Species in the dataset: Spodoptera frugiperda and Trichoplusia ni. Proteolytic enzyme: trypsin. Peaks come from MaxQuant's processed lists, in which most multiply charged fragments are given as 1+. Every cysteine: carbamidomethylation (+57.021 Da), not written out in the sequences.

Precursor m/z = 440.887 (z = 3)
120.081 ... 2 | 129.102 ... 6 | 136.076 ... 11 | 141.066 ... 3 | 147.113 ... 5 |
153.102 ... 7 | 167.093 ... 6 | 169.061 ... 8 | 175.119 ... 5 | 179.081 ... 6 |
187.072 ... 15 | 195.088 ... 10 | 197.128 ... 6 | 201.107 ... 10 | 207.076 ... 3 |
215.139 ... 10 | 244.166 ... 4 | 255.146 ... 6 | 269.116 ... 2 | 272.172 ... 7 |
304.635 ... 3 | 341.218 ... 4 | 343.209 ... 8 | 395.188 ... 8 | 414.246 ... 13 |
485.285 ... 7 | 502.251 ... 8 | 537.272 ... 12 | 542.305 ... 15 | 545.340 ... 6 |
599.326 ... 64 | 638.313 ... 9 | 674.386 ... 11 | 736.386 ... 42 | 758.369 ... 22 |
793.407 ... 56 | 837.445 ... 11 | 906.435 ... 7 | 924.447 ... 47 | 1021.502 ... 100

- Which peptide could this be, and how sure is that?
  1. EGLPMGHGGAAAPR (confidence 99%)

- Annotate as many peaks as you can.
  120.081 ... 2 [?] | 129.102 ... 6 [?] | 136.076 ... 11 [?] | 141.066 ... 3 [?] | 147.113 ... 5 [?] |
153.102 ... 7 [?] | 167.093 ... 6 [internal GH-CO] | 169.061 ... 8 [b2-H2O] | 175.119 ... 5 [y1] | 179.081 ... 6 [?] |
187.072 ... 15 [b2] | 195.088 ... 10 [internal GH] | 197.128 ... 6 [?] | 201.107 ... 10 [?] | 207.076 ... 3 [?] |
215.139 ... 10 [?] | 244.166 ... 4 [?] | 255.146 ... 6 [y2-NH3] | 269.116 ... 2 [?] | 272.172 ... 7 [y2] |
304.635 ... 3 [?] | 341.218 ... 4 [?] | 343.209 ... 8 [y3] | 395.188 ... 8 [?] | 414.246 ... 13 [y4] |
485.285 ... 7 [y5] | 502.251 ... 8 [?] | 537.272 ... 12 [?] | 542.305 ... 15 [y6] | 545.340 ... 6 [?] |
599.326 ... 64 [y7] | 638.313 ... 9 [?] | 674.386 ... 11 [?] | 736.386 ... 42 [y8] | 758.369 ... 22 [?] |
793.407 ... 56 [y9] | 837.445 ... 11 [?] | 906.435 ... 7 [?] | 924.447 ... 47 [y10] | 1021.502 ... 100 [y11]